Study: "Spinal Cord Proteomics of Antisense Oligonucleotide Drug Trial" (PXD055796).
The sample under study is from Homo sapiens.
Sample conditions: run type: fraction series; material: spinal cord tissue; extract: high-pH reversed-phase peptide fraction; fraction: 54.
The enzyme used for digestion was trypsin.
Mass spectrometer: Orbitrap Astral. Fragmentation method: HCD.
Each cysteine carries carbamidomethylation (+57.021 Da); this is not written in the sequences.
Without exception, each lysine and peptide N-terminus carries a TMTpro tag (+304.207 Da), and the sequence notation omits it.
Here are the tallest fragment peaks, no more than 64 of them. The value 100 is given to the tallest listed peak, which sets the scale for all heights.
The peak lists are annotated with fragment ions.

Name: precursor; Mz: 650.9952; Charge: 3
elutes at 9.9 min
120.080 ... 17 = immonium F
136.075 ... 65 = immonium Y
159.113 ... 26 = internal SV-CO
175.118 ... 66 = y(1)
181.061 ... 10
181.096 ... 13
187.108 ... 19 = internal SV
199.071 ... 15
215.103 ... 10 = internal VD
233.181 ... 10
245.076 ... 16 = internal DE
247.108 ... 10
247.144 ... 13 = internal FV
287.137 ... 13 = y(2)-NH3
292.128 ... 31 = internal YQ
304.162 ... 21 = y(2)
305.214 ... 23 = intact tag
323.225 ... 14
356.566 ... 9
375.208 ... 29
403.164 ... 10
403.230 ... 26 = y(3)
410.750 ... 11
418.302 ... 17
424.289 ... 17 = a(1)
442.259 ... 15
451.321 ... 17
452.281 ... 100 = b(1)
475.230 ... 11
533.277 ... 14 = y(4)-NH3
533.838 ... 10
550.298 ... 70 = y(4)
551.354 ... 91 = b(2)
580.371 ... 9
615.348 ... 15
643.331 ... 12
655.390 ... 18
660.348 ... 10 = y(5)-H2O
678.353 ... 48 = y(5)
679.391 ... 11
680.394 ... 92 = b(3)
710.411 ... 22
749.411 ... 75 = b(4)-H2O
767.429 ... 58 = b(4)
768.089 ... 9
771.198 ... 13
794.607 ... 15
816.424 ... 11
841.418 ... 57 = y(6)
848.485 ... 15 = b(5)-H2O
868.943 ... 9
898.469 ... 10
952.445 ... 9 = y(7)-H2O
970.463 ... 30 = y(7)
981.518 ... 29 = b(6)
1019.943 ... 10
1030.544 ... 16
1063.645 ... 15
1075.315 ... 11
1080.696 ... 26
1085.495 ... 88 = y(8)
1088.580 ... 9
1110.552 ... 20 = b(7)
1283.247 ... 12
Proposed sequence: FVESVDEYQFVER
How sure: 0.99
PTMs: only the fixed ones
Theoretical neutral mass: 1949.9695 Da
Share of listed intensity explained: 72%
Backbone bonds with an ion: 12 of 12
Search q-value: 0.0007
Species: Homo sapiens
Measured neutral mass: 1949.964 Da